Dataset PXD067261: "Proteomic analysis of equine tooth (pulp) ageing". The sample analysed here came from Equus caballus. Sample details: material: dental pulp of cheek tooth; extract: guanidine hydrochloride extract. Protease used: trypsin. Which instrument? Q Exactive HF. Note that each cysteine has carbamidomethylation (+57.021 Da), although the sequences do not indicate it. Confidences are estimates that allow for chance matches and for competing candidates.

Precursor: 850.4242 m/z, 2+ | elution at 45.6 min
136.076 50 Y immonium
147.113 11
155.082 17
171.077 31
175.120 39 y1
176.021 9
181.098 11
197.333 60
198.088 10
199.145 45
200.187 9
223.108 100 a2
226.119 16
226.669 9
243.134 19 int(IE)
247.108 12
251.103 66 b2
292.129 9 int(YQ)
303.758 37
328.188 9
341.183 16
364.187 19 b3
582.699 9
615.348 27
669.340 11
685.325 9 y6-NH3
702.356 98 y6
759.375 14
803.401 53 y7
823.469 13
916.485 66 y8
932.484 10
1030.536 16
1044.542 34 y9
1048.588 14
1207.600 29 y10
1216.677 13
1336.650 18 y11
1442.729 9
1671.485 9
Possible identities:
1) SYIEYQLTPTNTNR | confident
Share of listed intensity explained: 58%; Precursor neutral mass: 1698.834 Da